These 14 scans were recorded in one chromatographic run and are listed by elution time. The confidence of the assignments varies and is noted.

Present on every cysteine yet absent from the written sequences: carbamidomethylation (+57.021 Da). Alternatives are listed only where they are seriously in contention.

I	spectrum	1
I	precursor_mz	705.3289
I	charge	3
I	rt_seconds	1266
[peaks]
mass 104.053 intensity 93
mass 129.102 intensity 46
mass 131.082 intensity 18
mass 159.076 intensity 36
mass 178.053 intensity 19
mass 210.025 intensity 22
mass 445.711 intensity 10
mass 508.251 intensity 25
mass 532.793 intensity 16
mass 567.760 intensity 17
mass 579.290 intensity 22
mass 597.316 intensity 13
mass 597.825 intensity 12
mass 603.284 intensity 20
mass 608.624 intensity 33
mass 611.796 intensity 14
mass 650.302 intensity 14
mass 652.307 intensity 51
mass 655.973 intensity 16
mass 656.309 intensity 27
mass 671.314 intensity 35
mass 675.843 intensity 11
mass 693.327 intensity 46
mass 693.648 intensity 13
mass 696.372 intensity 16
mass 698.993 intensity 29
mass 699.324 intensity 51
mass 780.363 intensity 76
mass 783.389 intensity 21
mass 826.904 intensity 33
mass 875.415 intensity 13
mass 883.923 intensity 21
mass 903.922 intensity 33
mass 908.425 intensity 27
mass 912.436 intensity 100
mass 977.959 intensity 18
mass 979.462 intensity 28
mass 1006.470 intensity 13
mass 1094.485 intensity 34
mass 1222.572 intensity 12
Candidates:
1. TGMGNSTNKKDAQSNAARDF with an M+1 precursor (firm)
Mods: none | Taxon: Homo sapiens
Ion assignments:
immonium M 104.053
a2 131.082
b2 159.076
y8-H2O(2+) 445.711
y4 508.251
b11(2+) 567.760
y5 579.290
b12(2+) 603.284
y17(3+) 608.624
y11(2+) 611.796
y18(3+) 652.307
y19(3+) 671.314
y12(2+) 675.843
y6 693.327
p-H2O(3+) 698.993
p-NH3(3+) 699.324
y7 780.363
y14(2+) 783.389
y15(2+) 826.904
y16-NH3(2+) 875.415
y16(2+) 883.923
y17-NH3(2+) 903.922
y8 908.425
y17(2+) 912.436
y18(2+) 977.959
y9 979.462
y19(2+) 1006.470
y10 1094.485
y11 1222.572

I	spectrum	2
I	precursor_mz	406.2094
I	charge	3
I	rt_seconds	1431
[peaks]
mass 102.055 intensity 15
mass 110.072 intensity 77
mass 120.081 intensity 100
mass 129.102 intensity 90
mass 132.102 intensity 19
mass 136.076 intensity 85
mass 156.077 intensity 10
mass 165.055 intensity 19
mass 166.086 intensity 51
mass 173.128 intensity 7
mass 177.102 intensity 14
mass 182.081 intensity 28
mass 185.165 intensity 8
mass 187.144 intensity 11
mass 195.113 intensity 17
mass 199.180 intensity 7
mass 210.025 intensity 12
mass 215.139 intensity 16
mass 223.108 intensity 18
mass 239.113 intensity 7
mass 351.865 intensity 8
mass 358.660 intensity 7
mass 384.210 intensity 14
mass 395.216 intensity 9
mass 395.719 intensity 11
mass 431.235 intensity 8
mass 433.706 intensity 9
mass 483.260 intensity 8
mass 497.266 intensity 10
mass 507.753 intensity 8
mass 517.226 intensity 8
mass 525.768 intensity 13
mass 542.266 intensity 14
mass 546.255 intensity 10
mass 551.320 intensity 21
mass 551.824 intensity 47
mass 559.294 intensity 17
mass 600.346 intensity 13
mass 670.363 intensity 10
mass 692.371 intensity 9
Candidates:
1. AREGQKPPEGF with an M+1 precursor (firm)
Mods: none | Taxon: Homo sapiens
Ion assignments:
immonium E 102.055
immonium F 120.081
y1 166.086
y2 223.108
b7(2+) 384.210
b9(2+) 497.266
b10(2+) 525.768
b5 542.266
y5 546.255
b6 670.363

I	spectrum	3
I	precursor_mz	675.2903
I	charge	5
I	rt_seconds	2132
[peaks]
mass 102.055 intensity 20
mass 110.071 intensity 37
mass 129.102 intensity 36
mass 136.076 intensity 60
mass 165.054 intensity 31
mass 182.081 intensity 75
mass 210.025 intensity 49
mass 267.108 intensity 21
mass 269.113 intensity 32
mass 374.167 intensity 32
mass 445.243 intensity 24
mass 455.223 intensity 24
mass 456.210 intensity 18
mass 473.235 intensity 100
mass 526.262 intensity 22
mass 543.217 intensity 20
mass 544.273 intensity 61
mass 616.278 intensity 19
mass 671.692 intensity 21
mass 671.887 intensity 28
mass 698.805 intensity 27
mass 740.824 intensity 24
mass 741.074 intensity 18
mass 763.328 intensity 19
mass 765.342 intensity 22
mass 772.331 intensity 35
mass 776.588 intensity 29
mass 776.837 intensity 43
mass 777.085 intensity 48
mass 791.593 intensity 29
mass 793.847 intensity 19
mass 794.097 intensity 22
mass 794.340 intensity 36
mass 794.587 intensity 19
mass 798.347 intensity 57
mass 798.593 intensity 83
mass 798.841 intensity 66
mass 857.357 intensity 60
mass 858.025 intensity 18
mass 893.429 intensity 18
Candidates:
1. HEEFEKSRMGPSGGEGMEPERRDSQDGSSY with an M+1 precursor (good)
Mods: none | Taxon: Homo sapiens
Ion assignments:
immonium E 102.055
immonium H 110.071
immonium Y 136.076
y1 182.081
b2 267.108
y2 269.113
b4 543.217
b10(2+) 616.278
y12(2+) 698.805
y13(2+) 763.328
b14(2+) 765.342
y15(2+) 857.357
y24(3+) 858.025

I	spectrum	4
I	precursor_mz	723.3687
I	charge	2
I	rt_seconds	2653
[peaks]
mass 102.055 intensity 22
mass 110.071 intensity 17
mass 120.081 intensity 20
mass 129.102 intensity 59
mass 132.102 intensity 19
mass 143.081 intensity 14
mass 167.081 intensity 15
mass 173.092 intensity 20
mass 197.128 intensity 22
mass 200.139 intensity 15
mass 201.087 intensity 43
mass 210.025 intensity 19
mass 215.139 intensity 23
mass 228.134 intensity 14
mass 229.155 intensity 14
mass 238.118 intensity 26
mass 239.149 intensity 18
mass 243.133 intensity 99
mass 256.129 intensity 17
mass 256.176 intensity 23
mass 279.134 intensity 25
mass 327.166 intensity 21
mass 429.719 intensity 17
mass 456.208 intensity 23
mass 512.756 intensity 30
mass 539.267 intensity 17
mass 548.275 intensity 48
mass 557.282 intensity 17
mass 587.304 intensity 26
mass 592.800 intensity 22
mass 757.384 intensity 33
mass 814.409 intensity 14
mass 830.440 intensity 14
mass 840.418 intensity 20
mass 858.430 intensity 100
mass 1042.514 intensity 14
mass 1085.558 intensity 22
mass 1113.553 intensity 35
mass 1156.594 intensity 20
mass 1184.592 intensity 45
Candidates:
1. VRPTSSETPSAAEL with an M+1 precursor (firm)
Mods: none | Taxon: Homo sapiens
Ion assignments:
immonium E 102.055
y1 132.102
int(AA) 143.081
int(AE-CO) 173.092
int(AE) 201.087
int(PSA-H2O) 238.118
b2-NH3 239.149
y2-H2O 243.133
int(PSA) 256.129
b2 256.176
int(PSAA) 327.166
b8(2+) 429.719
int(PSAAE) 456.208
b10-H2O(2+) 512.756
b11-H2O(2+) 548.275
b11(2+) 557.282
y6 587.304
b12(2+) 592.800
b7 757.384
a8 830.440
b8-H2O 840.418
b8 858.430
b10 1042.514
a11 1085.558
b11 1113.553
a12 1156.594
b12 1184.592

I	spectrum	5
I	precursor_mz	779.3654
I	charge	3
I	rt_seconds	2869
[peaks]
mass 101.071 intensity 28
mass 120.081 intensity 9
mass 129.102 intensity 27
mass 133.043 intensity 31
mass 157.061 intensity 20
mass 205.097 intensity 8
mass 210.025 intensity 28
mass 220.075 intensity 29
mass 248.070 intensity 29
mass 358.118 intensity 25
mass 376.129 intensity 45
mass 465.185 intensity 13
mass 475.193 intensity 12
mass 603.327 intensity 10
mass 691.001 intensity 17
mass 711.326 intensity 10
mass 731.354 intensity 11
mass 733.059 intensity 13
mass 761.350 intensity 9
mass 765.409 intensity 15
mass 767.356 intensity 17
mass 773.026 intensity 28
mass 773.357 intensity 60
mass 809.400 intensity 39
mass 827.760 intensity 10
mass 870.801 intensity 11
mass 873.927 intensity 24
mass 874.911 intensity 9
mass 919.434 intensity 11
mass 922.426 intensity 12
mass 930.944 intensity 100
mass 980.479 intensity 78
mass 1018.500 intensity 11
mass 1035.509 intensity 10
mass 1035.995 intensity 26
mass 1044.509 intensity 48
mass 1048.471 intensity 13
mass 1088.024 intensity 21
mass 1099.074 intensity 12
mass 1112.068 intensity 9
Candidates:
1. CSQVNEGVREKENSDRLEW with an M+1 precursor (firm)
Mods: only the fixed ones
Ion assignments:
immonium Q 101.071
a1 133.043
y1 205.097
a2 220.075
b2 248.070
b3-H2O 358.118
b3 376.129
b4 475.193
y4 603.327
y11(2+) 731.354
p-H2O(3+) 773.026
p-NH3(3+) 773.357
y13(2+) 809.400
y14(2+) 873.927
y7 919.434
y15-NH3(2+) 922.426
y15(2+) 930.944
y16(2+) 980.479
y17-H2O(2+) 1035.509
y17-NH3(2+) 1035.995
y17(2+) 1044.509
y8 1048.471
y18(2+) 1088.024

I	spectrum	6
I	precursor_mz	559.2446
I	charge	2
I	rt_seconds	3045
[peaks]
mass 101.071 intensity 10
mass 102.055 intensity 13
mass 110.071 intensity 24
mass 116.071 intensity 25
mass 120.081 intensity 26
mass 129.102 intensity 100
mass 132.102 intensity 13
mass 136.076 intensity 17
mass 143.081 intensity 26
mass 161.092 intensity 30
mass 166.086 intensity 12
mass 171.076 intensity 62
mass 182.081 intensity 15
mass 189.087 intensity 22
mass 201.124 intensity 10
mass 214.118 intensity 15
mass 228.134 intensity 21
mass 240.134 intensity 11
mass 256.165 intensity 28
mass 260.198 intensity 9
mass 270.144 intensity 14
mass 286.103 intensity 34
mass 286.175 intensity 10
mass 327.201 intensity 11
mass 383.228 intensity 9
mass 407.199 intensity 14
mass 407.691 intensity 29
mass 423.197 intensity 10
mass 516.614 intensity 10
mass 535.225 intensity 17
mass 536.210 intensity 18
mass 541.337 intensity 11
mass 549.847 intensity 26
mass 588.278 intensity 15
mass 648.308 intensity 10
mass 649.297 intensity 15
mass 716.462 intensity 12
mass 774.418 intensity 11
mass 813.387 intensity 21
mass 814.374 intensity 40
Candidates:
1. STDPEN[Deamidated]GHIF (fair)
Ion assignments:
immonium E 102.055
immonium H 110.071
immonium F 120.081
a2 161.092
y1 166.086
b2-H2O 171.076
b2 189.087
b3-H2O 286.103
y7(2+) 407.691
int(N[Deamidated]GHI) 423.197
int(PEN[Deamidated]GH) 536.210
y5 588.278
int(PEN[Deamidated]GHI) 649.297
y7 814.374

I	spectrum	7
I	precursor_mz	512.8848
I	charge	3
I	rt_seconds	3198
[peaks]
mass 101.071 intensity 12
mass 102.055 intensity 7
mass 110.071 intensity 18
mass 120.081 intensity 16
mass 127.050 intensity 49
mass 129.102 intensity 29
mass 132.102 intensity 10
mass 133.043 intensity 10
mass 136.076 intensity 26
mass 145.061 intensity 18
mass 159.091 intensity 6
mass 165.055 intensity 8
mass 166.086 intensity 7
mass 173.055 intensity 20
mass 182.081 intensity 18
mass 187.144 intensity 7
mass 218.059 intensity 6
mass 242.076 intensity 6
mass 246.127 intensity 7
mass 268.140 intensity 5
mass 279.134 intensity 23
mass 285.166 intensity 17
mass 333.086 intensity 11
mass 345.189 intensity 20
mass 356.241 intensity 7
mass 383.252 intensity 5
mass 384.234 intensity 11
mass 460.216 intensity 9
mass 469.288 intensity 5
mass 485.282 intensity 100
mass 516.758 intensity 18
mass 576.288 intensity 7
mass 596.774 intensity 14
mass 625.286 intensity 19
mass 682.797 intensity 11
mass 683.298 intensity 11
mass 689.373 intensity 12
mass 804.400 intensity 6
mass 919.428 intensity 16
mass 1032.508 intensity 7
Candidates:
1. GDN[Deamidated]GCLDDIRTHY (good)
Mods: deamidation on N3 | Precursor mass error: +1.0 ppm | Taxon: Homo sapiens
Ion assignments:
immonium H 110.071
immonium C(cam) 133.043
immonium Y 136.076
a2 145.061
b2 173.055
y1 182.081
int(N[Deamidated]GC) 333.086
y5(2+) 345.189
y7(2+) 460.216
y8(2+) 516.758
y4 576.288
y9(2+) 596.774
y10(2+) 625.286
y11(2+) 682.797
y11(2+) 13C 683.298
y5 689.373
y6 804.400
y7 919.428
y8 1032.508

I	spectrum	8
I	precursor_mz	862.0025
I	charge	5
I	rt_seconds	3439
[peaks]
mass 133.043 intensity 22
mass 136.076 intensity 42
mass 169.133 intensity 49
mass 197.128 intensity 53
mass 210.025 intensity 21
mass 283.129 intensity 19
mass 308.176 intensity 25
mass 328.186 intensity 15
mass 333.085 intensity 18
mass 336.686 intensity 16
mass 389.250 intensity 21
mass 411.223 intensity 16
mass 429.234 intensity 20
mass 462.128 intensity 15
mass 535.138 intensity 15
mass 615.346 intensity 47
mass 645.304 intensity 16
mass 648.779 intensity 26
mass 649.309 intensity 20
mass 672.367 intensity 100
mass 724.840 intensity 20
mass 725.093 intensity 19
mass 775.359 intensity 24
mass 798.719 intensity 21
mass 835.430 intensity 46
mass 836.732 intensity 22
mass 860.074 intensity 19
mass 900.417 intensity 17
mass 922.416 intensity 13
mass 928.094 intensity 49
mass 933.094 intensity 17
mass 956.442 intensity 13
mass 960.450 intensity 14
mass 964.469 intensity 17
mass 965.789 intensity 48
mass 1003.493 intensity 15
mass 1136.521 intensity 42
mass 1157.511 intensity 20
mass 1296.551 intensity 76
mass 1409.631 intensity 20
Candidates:
1. VPPPKDKKKKDKDDDGGEDDDANCNLICGDEYGPETRL with an M+2 precursor (good)
Mods: only the fixed ones | Taxon: Homo sapiens
Ion assignments:
immonium C(cam) 133.043
immonium Y 136.076
a2 169.133
b2 197.128
y5(2+) 308.176
int(CGD) 333.085
y6(2+) 336.686
y3 389.250
int(CGDE) 462.128
y5 615.346
y11(2+) 648.779
y6 672.367
b22(3+) 798.719
y7 835.430
b23(3+) 836.732
b25(3+) 928.094
y8 964.469
b26(3+) 965.789
y10 1136.521
y11 1296.551
y12 1409.631

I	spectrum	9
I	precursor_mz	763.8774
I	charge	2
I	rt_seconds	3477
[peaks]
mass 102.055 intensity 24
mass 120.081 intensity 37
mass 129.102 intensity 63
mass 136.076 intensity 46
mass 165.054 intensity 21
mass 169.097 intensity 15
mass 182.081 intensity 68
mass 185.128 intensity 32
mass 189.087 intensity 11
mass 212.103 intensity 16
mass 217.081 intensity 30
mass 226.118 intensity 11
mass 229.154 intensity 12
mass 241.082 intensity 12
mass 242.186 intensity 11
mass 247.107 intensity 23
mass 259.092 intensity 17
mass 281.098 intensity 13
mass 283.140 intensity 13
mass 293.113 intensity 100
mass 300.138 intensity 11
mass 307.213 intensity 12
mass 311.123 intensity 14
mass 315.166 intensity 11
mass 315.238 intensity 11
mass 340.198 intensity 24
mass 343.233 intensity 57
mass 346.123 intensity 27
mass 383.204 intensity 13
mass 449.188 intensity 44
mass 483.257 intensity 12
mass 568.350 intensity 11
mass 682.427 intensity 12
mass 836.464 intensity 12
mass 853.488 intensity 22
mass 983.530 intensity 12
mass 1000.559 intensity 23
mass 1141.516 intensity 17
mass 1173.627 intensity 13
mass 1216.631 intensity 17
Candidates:
1. KITPGAR[Deamidated]GAFSEEY (good)
Mods: citrullination on R7 | Precursor mass error: -0.7 ppm | Taxon: Homo sapiens
Ion assignments:
immonium E 102.055
immonium F 120.081
immonium Y 136.076
y1 182.081
int(SE-CO) 189.087
int(SE) 217.081
int(PGA) 226.118
int(EE-H2O) 241.082
b2 242.186
int(EE) 259.092
y2-H2O 293.113
y2 311.123
a3 315.238
b3 343.233
int(SEE) 346.123
int(PGAR[Deamidated]) 383.204
b6 568.350
b9-NH3 836.464
b9 853.488
b10-NH3 983.530
b10 1000.559
b12 1216.631

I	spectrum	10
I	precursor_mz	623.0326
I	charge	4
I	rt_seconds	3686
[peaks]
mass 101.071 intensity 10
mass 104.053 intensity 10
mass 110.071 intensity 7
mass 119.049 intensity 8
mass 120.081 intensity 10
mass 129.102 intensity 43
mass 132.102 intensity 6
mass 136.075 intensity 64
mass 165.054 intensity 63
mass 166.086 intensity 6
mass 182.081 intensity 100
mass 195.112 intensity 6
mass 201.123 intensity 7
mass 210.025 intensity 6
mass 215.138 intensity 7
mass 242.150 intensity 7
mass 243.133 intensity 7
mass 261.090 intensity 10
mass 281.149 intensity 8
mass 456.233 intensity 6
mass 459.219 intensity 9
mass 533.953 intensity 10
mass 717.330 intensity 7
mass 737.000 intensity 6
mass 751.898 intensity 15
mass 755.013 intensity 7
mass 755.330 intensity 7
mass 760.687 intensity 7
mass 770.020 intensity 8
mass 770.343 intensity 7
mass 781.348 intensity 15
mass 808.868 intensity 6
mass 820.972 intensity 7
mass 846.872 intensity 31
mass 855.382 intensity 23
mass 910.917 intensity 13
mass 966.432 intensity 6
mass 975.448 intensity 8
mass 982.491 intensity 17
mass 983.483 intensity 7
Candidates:
1. KSN[Deamidated]GALSTEEREEEMKQMEVY (good)
Mods: deamidation on N3 | Precursor mass error: -3.4 ppm | Taxon: Homo sapiens
Ion assignments:
immonium Q 101.071
immonium M 104.053
immonium Y 136.075
b3(2+) 166.086
y1 182.081
int(LS) 201.123
int(GAL) 242.150
int(EM) 261.090
y2 281.149
b5 459.219
b19(3+) 737.000
b20(3+) 770.020
b14(2+) 781.348
b15(2+) 846.872
b16(2+) 910.917
b17-NH3(2+) 966.432

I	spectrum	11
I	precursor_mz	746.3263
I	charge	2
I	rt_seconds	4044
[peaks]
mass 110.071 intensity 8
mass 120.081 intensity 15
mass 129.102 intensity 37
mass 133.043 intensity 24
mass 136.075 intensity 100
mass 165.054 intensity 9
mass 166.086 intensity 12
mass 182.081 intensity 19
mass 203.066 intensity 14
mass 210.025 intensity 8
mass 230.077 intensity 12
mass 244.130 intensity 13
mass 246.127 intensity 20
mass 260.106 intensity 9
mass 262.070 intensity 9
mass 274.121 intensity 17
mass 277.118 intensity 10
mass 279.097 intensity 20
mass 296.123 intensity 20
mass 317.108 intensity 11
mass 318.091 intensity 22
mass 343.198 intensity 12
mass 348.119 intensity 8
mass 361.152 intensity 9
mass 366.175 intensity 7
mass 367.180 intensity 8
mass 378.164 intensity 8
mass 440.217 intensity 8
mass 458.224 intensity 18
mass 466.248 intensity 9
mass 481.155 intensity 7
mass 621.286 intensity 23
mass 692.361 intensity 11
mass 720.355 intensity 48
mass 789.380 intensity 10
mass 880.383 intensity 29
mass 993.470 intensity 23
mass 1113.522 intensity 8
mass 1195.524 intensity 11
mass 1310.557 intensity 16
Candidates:
1. KDVDYVCISDNY with an M+1 precursor (firm)
Mods: only the fixed ones | Taxon: Homo sapiens
Ion assignments:
immonium C(cam) 133.043
immonium Y 136.075
y1 182.081
int(SD) 203.066
int(DN) 230.077
b2 244.130
int(CI-CO) 246.127
int(VC) 260.106
int(CI) 274.121
y2-NH3 279.097
y2 296.123
int(SDN) 317.108
b3 343.198
int(CIS) 361.152
int(VDY) 378.164
b4-H2O 440.217
b4 458.224
y4-NH3 481.155
b5 621.286
a6 692.361
b6 720.355
b7 880.383
b8 993.470
b10 1195.524

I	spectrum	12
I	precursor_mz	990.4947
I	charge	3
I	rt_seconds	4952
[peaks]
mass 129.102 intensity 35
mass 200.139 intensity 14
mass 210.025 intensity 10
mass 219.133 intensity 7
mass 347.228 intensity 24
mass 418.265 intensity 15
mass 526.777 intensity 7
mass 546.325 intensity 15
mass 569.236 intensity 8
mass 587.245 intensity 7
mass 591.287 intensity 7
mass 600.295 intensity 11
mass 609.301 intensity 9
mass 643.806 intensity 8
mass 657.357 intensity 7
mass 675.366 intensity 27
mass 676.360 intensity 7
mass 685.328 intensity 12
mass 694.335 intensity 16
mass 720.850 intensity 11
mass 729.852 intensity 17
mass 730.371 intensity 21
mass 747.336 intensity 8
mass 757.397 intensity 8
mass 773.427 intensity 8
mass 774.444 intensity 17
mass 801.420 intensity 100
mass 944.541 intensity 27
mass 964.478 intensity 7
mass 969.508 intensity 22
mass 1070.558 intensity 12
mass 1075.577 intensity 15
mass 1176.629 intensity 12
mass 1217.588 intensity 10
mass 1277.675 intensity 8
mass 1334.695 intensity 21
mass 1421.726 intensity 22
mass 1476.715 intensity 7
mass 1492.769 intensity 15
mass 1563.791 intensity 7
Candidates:
1. SVGRQTTAPATM[Oxidation]STAASGTTMGLVEQAKSL with an M+1 precursor (firm)
Mods: oxidation on M12 | Taxon: Homo sapiens
Ion assignments:
int(AK) 200.139
y2 219.133
y3 347.228
y4 418.265
b11-H2O(2+) 526.777
y5 546.325
b12-H2O(2+) 600.295
b12(2+) 609.301
b13-H2O(2+) 643.806
y6-H2O 657.357
y6 675.366
b14-H2O(2+) 694.335
b15-H2O(2+) 729.852
a8 773.427
b8 801.420
y9 944.541
b10 969.508
b11 1070.558
y10 1075.577
y11 1176.629
b12 1217.588
y12 1277.675
y13 1334.695
y14 1421.726
b15 1476.715
y15 1492.769
y16 1563.791

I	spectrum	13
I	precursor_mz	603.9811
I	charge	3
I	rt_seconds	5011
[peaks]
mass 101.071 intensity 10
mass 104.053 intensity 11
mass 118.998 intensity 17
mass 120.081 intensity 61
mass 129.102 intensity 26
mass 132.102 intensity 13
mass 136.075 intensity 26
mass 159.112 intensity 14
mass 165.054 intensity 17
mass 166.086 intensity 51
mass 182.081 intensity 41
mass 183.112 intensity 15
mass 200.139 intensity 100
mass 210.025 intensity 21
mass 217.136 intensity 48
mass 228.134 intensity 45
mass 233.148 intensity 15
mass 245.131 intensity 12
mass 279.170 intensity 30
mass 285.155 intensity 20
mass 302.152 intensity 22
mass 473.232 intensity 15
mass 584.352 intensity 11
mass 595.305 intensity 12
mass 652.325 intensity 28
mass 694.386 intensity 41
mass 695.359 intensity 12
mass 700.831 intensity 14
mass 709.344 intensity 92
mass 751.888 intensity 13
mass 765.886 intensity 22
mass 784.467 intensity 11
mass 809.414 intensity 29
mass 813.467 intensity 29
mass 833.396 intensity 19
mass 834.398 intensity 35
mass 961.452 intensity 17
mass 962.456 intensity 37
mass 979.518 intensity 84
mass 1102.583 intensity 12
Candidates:
1. RKIADSIGCSTNNILF with an M+1 precursor (good)
Mods: only the fixed ones | Taxon: Homo sapiens
Ion assignments:
immonium F 120.081
y1 166.086
y2 279.170
b5 584.352
b11(2+) 595.305
b12(2+) 652.325
b13-NH3(2+) 700.831
b13(2+) 709.344
b14(2+) 765.886
b7 784.467

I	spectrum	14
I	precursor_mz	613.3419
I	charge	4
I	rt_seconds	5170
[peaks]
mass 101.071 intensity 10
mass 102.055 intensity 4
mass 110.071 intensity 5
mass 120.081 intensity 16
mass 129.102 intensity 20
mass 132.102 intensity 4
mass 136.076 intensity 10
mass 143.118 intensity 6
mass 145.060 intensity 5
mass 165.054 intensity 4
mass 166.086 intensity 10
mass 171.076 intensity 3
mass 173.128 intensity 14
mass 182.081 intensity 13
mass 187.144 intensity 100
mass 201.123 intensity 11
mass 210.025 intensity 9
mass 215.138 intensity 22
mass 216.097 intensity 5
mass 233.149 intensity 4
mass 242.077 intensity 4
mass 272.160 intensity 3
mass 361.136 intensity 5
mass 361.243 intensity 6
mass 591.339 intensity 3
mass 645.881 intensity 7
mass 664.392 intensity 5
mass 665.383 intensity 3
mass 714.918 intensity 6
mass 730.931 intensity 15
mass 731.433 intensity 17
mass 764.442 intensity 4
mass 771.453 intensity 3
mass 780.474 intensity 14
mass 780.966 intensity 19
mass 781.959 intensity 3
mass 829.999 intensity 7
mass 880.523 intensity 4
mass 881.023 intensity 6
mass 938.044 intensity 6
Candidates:
1. TLGSDTNTVVGLPRPIHESIKTL with an M+2 precursor (fair)
2. TLGSDTN[Deamidated]TVVGLPRPIHESIKTL with an M+1 precursor (speculative)
Taxon: Homo sapiens
Ion assignments, taking the likeliest candidate:
immonium E 102.055
immonium H 110.071
y1 132.102
int(GS) 145.060
int(TV-CO) 173.128
a2 187.144
int(TV) 201.123
b2 215.138
int(TN) 216.097
y2 233.149
b3 272.160
int(GSDT) 361.136
y3 361.243
y11(2+) 645.881
y13(2+) 730.931
y13(2+) 13C 731.433
y14-H2O(2+) 771.453
y15(2+) 829.999
y16(2+) 880.523
y16(2+) 13C 881.023

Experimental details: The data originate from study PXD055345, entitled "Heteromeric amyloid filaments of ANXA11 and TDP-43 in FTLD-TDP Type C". Material from Homo sapiens was analysed. Sarkosyl-insoluble filaments were extracted from cortex of individuals with FTLD-TDP Type C and analysed by chymotryptic peptide mass spectrometry. The aim was to identify the proteins that make up the filaments, including ANXA11 together with TDP-43. Runs are STAGE-tip peptide fractions from two individuals. Conditions of this sample: material: prefrontal cortex, sarkosyl-insoluble filament extract; clinical group: FTLD-TDP type C; extract: sarkosyl-insoluble, chymotrypsin digest; fraction: 1. enzyme=chymotrypsin. MS/MS on Q Exactive Plus, fragmentation by HCD.